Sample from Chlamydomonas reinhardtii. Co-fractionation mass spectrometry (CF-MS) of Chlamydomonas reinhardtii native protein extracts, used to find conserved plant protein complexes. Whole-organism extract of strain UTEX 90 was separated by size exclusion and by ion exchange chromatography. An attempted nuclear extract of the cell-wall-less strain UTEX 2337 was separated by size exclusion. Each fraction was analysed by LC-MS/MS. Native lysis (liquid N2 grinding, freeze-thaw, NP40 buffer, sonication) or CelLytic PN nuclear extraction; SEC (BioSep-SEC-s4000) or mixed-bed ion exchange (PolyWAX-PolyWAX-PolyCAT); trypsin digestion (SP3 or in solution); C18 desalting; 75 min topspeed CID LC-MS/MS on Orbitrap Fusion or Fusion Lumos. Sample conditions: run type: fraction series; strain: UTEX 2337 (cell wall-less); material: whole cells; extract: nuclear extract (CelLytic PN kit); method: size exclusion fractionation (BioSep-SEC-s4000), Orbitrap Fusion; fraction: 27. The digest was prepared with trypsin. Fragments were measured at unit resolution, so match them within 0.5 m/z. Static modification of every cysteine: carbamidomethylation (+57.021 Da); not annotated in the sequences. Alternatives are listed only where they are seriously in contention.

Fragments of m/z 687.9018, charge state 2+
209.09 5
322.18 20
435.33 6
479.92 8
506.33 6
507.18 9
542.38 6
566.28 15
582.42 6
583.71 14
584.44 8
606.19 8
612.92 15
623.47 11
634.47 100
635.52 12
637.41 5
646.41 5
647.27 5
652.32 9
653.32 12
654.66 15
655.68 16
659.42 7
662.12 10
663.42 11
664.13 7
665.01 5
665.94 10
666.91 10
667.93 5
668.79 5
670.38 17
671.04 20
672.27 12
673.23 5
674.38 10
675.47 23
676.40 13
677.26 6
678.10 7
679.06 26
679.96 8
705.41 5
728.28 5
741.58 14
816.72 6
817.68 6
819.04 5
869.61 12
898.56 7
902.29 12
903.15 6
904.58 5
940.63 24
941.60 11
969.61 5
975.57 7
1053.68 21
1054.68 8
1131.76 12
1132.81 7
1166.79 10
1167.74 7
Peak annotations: {"y5": 542.38, "y6 +Q": 670.38, "y7 +A": 741.58, "y8 +Q": 869.61, "y9 +A": 940.63, "y10 +I": 1053.68, "y11 +L": 1166.79, "b2 +AH": 209.09, "b3 +L": 322.18, "b4 +I": 435.33, "b5 +A": 506.33, "b6 +Q": 634.47, "b7 +A": 705.41, "b9 +QA": 904.58, "b10 +A": 975.57, "b11 +R": 1131.76, "parent-H2O 2+": 679.06, "b6 iso1": 635.52, "y9 iso1": 941.60, "y10 iso1": 1054.68, "b11 iso1": 1132.81, "y11 iso1": 1167.74}
Ranked matches:
#1 AHLIAQAQAARPK | very strong
Mods: none
Share of listed intensity explained: 47%
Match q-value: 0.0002